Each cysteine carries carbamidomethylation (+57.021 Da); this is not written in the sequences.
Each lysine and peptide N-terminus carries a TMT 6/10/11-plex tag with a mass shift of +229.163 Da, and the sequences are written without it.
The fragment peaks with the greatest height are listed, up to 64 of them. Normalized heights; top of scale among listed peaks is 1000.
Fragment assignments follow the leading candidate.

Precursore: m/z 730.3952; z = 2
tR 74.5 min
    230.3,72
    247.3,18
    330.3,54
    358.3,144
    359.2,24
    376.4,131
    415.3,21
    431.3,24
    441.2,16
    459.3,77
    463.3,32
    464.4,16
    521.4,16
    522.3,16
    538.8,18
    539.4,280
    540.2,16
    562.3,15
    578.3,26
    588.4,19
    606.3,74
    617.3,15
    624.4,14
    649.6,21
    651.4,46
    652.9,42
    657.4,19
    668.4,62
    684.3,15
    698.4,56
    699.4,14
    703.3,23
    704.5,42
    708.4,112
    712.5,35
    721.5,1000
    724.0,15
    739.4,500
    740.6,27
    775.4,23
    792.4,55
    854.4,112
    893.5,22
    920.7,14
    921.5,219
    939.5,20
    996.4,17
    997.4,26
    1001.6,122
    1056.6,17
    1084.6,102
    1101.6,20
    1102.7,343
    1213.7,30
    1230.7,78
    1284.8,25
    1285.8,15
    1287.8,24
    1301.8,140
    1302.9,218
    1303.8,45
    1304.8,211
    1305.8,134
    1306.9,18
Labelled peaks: y(1) +K 376.4; y(2) +Y 539.4; y(3) +E 668.4; y(4) +A 739.4; y(5) +D 854.4; y(6) +F 1001.6; y(7) +T 1102.7; b(2) +QT 459.3; b(3) +F 606.3; b(5) +DA 792.4; b(6) +E 921.5; y(2)-H2O 521.4; y(3)-NH3 651.4; b(2)-H2O 441.2; b(4)-H2O 703.3; b(5)-NH3 775.4; a(1) 330.3; a(2) 431.3; a(3) 578.3; a(6) 893.5; b(1) or y(1)-H2O 358.3; b(7) or y(7)-H2O 1084.6; y(2) 13C 540.2; y(4) 13C 740.6
Proposed peptides:
1. QTFDAEYK	99%
Modifications: only the fixed ones; Theoretical neutral mass: 1458.7760 Da; Precursor neutral mass: 1458.776 Da; Stretches of unproven order: none

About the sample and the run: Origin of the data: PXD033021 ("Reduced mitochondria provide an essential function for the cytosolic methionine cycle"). Sample: Paratrimastix pyriformis. The proteins underwent trypsin digestion. MS/MS on Orbitrap Fusion, fragmentation by CID. Expect fragment mass errors of up to 0.5 m/z.